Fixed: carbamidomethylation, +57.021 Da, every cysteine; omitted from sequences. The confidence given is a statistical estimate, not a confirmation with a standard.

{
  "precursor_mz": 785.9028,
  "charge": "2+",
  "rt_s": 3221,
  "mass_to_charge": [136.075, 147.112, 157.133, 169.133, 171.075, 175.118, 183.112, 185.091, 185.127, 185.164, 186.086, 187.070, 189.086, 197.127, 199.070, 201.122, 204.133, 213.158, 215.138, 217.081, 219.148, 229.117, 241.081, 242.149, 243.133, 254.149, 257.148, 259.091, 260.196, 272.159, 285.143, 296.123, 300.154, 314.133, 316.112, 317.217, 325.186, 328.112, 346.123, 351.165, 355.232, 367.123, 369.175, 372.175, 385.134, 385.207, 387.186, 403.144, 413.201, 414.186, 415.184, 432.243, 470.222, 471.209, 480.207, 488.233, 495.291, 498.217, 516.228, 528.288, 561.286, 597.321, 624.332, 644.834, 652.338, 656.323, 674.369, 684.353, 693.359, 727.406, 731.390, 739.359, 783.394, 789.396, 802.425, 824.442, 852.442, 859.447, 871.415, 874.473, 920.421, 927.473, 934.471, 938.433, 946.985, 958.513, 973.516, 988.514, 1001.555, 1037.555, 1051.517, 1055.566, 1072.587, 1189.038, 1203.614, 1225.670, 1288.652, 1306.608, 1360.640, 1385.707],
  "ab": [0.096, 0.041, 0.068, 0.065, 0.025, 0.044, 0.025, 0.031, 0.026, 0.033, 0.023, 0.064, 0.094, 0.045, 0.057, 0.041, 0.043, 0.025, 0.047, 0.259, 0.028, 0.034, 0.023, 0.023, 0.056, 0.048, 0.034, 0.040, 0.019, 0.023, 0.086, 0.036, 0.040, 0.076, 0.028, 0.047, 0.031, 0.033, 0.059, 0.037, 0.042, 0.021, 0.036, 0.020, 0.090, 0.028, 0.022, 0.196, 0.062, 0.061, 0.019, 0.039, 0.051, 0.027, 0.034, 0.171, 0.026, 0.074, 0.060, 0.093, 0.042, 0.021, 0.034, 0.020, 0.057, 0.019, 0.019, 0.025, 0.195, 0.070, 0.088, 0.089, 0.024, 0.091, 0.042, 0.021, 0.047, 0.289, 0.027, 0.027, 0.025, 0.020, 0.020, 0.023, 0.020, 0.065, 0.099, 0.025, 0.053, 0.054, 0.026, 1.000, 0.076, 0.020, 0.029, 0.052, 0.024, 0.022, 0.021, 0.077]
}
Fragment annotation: 147.112 = y1+; 189.086 = a2+; 199.070 = b2-H2O+; 204.133 = y2+; 217.081 = b2+; 317.217 = y3+; 432.243 = y4+; 561.286 = y5+; 674.369 = y6+; 731.390 = y7+; 802.425 = y8+; 859.447 = y9+
First choice: SEDGLPIGAGLEDLGK (confidence 0.99)
Chemical formula: C67H111N17O26
Theoretical neutral mass: 1569.7886 Da
Precursor error: +1.5 ppm
Explained intensity: 17%
Bonds covered: 10 of 15
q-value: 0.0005
Observed mass: 1569.791 Da
Specificity: one end was not made by the enzyme
Stretches of unproven order: S1-E2, D3-I7

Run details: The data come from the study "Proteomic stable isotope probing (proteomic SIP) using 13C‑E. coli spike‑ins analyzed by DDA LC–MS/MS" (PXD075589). Sample details: organism: mouse gut microbiome with Escherichia coli spike-in; material: feces peptides spiked with E. coli peptides; treatment: 13C-labeled E. coli peptide spike-in; dose: 50 atom% 13C. The sample was digested using trypsin. Mass spectrometer: Orbitrap Fusion. Fragmentation method: HCD.